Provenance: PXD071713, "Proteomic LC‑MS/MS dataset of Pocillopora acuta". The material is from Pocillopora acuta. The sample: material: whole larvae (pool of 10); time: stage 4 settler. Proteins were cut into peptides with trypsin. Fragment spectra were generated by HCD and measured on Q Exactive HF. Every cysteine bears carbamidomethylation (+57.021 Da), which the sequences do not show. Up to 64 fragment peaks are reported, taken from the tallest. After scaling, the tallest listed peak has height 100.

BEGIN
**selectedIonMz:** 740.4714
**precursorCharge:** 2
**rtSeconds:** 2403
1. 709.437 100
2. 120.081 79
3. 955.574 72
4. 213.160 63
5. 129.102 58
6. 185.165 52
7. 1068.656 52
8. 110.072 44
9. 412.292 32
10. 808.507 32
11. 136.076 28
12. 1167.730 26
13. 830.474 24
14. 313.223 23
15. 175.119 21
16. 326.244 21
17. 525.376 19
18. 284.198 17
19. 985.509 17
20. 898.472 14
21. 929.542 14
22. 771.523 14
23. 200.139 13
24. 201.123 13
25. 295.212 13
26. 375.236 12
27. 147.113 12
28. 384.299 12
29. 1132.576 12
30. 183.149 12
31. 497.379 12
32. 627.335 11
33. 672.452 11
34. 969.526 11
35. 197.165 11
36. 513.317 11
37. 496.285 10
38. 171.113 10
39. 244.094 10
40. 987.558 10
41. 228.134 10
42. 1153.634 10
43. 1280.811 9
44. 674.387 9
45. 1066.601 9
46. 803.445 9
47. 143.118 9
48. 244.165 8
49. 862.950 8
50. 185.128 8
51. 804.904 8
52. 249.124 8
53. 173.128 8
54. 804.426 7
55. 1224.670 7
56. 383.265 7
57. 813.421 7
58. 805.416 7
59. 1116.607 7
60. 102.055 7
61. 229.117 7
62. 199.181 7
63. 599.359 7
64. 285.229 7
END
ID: KAIVIFVPVPQIR - very high, 99%
Molecular formula: C72H122N18O15; Theoretical neutral mass: 1478.9337 Da; Observed mass: 1478.928 Da
Annotated peaks: 175.119 [y_1 +R]; 513.317 [y_4 +PQI]; 709.437 [y_6 +PV]; 808.507 [y_7 +V]; 955.574 [y_8 +F]; 1068.656 [y_9 +I]; 1167.730 [y_10 +V]; 1280.811 [y_11 +I]; 200.139 [b_2 +KA]; 313.223 [b_3 +I]; 412.292 [b_4 +V]; 525.376 [b_5 +I]; 672.452 [b_6 +F]; 771.523 [b_7 +V]; 496.285 [y_4-NH3]; 295.212 [b_3-H2O]; 285.229 [a_3]; 384.299 [a_4]; 497.379 [a_5]; 185.128 [int AI]; 284.198 [int AIV]; 120.081 [immonium F]
Probable second peptide in the scan: IVLVAVQDSAASHVGVALDSLR/3 at m/z 740.75, with 213.160 [b_2]; 326.244 [b_3]; 375.236 [y_3]; 674.387 [y_6]; 830.474 [y_8]; 929.542 [y_9]; 1066.601 [y_10]; 1153.634 [y_11]; 1224.670 [y_12]